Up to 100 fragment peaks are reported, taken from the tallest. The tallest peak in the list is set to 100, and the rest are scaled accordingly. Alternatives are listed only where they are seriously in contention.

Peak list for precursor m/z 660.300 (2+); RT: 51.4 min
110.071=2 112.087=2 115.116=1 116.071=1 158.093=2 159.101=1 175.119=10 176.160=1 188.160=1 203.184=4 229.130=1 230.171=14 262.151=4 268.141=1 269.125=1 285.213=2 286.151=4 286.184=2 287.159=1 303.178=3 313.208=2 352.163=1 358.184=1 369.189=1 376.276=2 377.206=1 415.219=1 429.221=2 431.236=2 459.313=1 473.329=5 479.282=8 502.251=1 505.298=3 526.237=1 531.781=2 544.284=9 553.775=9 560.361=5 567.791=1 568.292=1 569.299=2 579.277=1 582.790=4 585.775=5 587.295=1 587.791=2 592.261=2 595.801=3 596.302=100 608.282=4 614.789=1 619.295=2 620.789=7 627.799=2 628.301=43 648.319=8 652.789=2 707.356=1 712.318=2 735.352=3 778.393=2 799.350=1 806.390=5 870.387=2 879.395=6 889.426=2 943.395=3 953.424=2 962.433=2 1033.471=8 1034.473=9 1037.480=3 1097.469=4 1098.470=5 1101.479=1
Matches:
* (tmt)-M(ox)GYDSAM(ox)QR (confidence 90%)
Theoretical neutral mass: 1318.5849 Da
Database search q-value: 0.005
Order taken from the database: G2-D4
Matched peaks:
ion	m/z
R-NH3 immonium	112.087
y1-NH3	158.093
y1	175.119
tag ion	230.171
y2-NH3	286.151
y2-NH3 iso1	287.159
y2	303.178
b1	377.206
y5-CH4SO	544.284
a3	569.299
b3-H2O	579.277
y5	608.282
prec-CH4SO^2+	628.301
b4-CH4SO	648.319
b4	712.318
b5-CH4SO	735.352
b5	799.350
b6-CH4SO	806.390
b6	870.387
y8-CH4SO	879.395
y8	943.395
b7-CH4SO	953.424

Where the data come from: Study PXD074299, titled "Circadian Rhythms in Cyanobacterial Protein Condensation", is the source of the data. Species: Synechococcus elongatus PCC 7942 = FACHB-805. Sample details: strain: PCC 7942; time: dawn; extract: soluble supernatant fraction. Digestion was done with trypsin. These are HCD spectra acquired on Orbitrap Fusion Lumos.